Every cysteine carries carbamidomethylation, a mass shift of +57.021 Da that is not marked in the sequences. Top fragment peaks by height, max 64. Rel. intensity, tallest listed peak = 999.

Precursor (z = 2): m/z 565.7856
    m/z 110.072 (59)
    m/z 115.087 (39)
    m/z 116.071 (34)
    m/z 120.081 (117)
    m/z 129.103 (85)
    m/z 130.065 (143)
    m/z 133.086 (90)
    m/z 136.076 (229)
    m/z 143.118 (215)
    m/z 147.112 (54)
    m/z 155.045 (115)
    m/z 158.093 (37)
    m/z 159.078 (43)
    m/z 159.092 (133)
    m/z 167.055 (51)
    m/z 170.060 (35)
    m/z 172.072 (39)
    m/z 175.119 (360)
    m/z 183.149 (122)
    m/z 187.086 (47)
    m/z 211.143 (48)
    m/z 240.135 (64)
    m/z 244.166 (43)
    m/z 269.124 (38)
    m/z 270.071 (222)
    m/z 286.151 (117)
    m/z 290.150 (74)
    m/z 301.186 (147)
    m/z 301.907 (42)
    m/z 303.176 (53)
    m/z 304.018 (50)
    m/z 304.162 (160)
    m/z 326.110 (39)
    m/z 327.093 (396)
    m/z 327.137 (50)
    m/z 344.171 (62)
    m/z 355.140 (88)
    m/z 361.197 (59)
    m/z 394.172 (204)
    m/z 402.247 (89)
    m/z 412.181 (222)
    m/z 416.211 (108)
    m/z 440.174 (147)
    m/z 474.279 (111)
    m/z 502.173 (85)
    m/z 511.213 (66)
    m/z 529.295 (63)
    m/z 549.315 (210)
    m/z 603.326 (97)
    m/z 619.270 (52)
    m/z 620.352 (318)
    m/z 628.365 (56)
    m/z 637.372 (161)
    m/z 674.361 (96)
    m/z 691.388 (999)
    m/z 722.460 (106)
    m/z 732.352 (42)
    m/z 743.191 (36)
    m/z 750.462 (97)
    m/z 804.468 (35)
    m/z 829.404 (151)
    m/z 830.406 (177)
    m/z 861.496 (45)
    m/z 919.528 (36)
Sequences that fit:
* GN[-17.0265]DGIAAFVQR (medium)
Neutral mass: 1129.557 Da
Marked peaks: [(120.081, "immonium F"), (155.045, "b2"), (158.093, "y1-NH3"), (175.119, "y1"), (270.071, "b3"), (286.151, "y2-NH3"), (290.150, "internal AAF"), (303.176, "y2"), (327.093, "b4"), (402.247, "y3"), (412.181, "a5"), (440.174, "b5"), (511.213, "b6"), (549.315, "y4"), (603.326, "y5-NH3"), (620.352, "y5"), (674.361, "y6-NH3"), (691.388, "y6"), (804.468, "y7"), (861.496, "y8")]

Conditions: Cleaved with trypsin. Acquisition details: instrument Q Exactive, fragmentation HCD.